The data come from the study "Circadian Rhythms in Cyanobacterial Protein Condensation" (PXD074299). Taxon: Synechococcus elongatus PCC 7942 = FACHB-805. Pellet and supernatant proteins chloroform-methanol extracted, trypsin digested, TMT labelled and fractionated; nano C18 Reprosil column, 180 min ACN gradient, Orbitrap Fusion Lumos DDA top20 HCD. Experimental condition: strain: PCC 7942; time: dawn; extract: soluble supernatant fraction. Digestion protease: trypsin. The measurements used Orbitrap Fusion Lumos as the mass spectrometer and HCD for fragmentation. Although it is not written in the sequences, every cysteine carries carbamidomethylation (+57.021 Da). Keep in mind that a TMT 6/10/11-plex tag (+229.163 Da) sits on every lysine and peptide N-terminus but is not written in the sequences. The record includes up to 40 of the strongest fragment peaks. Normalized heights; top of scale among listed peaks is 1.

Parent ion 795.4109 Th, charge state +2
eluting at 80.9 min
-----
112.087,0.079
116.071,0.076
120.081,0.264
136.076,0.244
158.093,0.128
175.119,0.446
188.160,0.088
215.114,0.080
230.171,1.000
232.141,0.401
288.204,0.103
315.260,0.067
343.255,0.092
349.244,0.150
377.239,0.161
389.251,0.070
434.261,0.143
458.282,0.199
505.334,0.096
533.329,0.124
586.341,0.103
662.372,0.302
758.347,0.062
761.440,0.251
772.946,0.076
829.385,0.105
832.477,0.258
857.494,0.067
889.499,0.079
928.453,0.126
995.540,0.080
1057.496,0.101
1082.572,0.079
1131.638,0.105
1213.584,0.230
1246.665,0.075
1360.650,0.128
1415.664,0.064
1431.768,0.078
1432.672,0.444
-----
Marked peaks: 175.119 y1+ +R, 232.141 y2+ +G, 758.347 y6+, 829.385 y7+ +A, 928.453 y8+ +V, 1057.496 y9+ +E, 1213.584 y11+ +GV, 377.239 b1+ +F, 434.261 b2+ +G, 533.329 b3+ +V, 662.372 b4+ +E, 761.440 b5+ +V, 832.477 b6+ +A, 995.540 b7+ +Y, 1082.572 b8+ +S, 158.093 y1-NH3+, 215.114 y2-NH3+, 349.244 a1+, 505.334 a3+, 112.087 immonium R-NH3, 120.081 immonium F, 136.076 immonium Y, 230.171 cleaved tag
Putative peptide: FGVEVAYSFEGR [0.99]
PTMs: only the fixed ones; Formula: C71[13C]4H109N16[15N]O21; Theoretical neutral mass: 1588.8088 Da; Explained intensity: 72%; Bond coverage: 10 of 11; Taxon: Synechococcus elongatus; Neutral mass: 1588.807 Da